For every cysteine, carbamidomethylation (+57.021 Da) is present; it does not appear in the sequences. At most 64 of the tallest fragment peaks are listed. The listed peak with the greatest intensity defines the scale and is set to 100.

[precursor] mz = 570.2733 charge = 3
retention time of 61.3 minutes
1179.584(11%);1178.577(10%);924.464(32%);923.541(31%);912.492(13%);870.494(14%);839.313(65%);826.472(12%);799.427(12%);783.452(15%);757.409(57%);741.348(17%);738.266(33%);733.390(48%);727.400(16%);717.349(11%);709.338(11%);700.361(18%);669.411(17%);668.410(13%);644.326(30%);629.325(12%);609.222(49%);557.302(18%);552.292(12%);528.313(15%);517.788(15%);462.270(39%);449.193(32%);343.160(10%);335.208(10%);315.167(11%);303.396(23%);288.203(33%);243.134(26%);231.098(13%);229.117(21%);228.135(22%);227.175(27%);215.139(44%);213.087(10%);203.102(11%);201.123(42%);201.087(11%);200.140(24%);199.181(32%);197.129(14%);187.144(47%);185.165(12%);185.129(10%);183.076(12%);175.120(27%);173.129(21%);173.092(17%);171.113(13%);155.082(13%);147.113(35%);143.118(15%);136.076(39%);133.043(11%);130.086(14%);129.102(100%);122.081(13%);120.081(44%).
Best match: KTADLDIITECGCGR, 0.99
Modifications: only the fixed ones | Error: +3.5 ppm | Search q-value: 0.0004 | Precursor neutral mass: 1707.798 Da | Order taken from the database: K1-D6, G12-G14
Fragment annotation: {"y1 +R": 175.120, "y4 +GCG": 449.193, "y5 +C": 609.222, "y6 +E": 738.266, "y7 +T": 839.313, "b6": 644.326, "b7 +I": 757.409, "b8 +I": 870.494, "immonium C(cam)": 133.043}

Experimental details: Peptides were produced with trypsin as the protease. For these spectra the fragmentation method was HCD.